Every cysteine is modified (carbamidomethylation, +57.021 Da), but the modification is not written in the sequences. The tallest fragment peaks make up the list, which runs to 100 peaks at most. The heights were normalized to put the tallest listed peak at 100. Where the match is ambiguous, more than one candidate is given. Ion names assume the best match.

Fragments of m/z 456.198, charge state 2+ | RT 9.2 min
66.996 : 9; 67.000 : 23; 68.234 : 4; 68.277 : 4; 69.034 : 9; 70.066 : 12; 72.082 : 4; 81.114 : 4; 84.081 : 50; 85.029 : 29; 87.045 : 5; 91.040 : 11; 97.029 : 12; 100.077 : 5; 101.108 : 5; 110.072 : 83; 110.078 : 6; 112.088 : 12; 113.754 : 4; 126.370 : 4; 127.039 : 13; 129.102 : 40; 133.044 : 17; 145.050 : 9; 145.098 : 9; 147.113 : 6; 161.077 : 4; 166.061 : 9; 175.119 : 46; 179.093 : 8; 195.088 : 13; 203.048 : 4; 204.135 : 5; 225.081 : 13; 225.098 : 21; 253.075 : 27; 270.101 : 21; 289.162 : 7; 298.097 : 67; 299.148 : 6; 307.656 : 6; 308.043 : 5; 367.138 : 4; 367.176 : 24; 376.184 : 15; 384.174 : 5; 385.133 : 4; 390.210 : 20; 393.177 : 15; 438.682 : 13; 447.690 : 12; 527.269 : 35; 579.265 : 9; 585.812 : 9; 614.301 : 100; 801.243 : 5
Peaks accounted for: 175.119 y1; 289.162 y2; 390.210 y3; 527.269 y4; 614.301 y5; 307.656 y5(2+); 376.184 y6(2+); 298.097 b2; 385.133 b3; 367.176 y6-H2O(2+); 133.044 a1; 270.101 a2; 447.690 precursor-NH3(2+); 225.098 internal-HS; 110.072 Imm-H; 112.088 Imm-R-NH3
Putative peptide: CHSHTNR
Assignment confidence: near certain
Modifications: only the fixed ones
Formula: C34H54N16O12S
Calculated mass: 910.3828 Da
Cleavages seen: 6 of 6
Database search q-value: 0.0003
Residues whose order the peaks leave open: none

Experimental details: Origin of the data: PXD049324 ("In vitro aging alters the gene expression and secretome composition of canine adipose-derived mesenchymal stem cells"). organism=Canis lupus familiaris. Sample details: strain: adipose-derived mesenchymal stem cells; material: secretome (conditioned culture medium); health: healthy donor; medium: serum-free DMEM low glucose, 48 h; extract: TCA/deoxycholate protein precipitation, trypsin digest. The peptides result from digestion with trypsin. Instrument used: Q Exactive Plus.